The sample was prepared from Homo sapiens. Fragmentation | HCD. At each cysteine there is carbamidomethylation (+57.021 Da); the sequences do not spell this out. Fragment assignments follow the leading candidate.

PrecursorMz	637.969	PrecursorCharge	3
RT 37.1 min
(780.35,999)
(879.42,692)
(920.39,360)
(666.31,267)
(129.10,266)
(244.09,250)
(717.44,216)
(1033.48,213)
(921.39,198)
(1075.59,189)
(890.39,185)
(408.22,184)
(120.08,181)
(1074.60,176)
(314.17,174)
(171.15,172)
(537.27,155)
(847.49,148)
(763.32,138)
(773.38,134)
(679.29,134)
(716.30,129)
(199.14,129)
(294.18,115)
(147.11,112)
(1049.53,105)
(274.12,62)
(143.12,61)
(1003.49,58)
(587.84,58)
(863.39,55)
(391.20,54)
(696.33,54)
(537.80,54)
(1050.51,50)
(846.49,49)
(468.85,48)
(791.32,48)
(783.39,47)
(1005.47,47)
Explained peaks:
120.08 → imm. F
129.10 → y1-H2O+
147.11 → y1+
244.09 → int. NE
294.18 → y2+
391.20 → y3-NH3+
408.22 → y3+
537.27 → y4+
666.31 → y5+
679.29 → b5+
763.32 → y6-NH3+
780.35 → y6+
879.42 → y7+
920.39 → b8+
1033.48 → b9+
1049.53 → y9+
Ranked matches:
* FKNECPSGIVNEENFK [secure]
Explained intensity: 62%
Protein match: A-type potassium channel modulatory protein KCNIP2 (KCNIP2, Q9NS61)
Precursor neutral mass: 1910.885 Da
Residues whose order the peaks leave open: F1-C5, P6-S7